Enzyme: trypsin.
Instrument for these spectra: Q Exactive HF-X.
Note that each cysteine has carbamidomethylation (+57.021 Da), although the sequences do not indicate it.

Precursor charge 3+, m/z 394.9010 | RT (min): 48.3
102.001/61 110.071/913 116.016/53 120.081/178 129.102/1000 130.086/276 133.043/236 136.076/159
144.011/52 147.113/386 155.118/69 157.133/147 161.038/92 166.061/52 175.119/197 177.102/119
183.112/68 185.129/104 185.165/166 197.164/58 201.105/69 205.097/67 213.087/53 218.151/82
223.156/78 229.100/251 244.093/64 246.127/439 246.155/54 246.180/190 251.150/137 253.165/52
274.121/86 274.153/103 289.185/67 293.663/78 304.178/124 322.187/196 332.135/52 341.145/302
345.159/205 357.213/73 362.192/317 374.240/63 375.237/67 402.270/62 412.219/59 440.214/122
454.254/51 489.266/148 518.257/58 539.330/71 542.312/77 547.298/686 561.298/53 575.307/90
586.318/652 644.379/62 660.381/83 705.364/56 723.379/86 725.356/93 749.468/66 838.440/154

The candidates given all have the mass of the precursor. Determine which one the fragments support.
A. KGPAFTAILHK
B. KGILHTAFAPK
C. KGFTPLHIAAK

Answer: C (KGFTPLHIAAK). Matched b and y ion counts: 1 for A, 1 for B and 8 for C.

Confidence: good, 90%
Fragment ions:
110.071,H immonium
120.081,F immonium
129.102,y1-H2O
130.086,y1-NH3
147.113,y1
218.151,y2
289.185,y3
322.187,int. HIA
375.237,y7++
402.270,y4
539.330,y5
644.379,b6
749.468,y7
Likely also present: CLAIHPDQVK/3 at m/z 394.21, with y2 246.180, b2 274.121, b3 345.159, y3 374.240, y4 489.266, y5 586.318, y6 723.379